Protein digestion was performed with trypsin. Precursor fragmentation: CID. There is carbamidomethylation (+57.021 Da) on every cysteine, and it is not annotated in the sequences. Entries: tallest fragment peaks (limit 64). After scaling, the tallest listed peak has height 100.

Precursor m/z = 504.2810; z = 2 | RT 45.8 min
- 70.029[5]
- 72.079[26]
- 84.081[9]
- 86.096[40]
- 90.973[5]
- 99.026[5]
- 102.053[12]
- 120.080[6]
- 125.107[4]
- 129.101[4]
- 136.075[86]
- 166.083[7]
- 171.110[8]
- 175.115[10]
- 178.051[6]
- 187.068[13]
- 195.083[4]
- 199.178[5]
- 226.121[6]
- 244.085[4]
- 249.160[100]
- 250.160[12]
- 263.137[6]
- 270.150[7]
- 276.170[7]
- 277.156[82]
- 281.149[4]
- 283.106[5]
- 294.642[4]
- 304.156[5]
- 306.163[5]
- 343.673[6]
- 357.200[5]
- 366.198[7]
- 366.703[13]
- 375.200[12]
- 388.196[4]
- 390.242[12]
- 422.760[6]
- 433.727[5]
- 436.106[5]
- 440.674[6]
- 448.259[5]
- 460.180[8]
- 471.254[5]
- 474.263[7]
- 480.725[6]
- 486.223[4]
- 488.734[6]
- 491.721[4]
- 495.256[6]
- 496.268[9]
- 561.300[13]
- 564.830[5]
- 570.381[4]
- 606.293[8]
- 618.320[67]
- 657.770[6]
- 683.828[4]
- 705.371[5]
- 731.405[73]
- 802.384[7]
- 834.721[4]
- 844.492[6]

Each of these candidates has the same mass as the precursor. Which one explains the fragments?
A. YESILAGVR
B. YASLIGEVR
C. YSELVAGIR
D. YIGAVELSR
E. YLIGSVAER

(E)

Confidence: very high
What each peak is:
| m/z | ion |
|---|---|
| 72.079 | Imm-V |
| 86.096 | Imm-L/I |
| 136.075 | Imm-Y |
| 249.160 | a2 |
| 277.156 | b2 |
| 281.149 | y5^2 |
| 357.200 | y7-18^2 |
| 375.200 | y3 |
| 390.242 | b3 |
| 474.263 | y4 |
| 561.300 | y5 |
| 618.320 | y6 |
| 731.405 | y7 |
| 844.492 | y8 |